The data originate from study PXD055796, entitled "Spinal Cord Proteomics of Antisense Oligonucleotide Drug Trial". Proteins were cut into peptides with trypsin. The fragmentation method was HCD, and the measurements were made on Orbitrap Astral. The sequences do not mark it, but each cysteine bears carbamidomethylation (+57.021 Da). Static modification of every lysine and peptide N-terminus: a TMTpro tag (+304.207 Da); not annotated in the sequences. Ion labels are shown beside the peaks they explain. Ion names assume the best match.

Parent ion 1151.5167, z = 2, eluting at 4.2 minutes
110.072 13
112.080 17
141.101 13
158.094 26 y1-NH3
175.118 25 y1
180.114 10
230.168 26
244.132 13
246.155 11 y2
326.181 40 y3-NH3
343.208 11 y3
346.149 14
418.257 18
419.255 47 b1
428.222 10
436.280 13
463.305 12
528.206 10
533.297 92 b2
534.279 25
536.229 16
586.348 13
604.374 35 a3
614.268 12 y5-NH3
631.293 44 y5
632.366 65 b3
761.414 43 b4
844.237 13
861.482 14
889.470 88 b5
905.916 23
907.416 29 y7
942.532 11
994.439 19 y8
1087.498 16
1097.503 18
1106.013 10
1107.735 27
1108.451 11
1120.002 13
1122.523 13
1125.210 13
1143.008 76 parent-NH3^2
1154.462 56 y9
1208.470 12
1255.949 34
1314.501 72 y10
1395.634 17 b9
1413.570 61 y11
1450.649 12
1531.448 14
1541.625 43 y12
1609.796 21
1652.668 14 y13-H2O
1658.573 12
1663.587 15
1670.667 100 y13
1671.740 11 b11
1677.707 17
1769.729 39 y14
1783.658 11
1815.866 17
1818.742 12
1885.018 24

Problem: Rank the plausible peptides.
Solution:
- NNVEQVCCSFECQPAR (prob. 0.99)

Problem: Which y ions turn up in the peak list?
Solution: y1, y2, y3, y5, y7, y8, y9, y10, y11, y12, y13 and y14.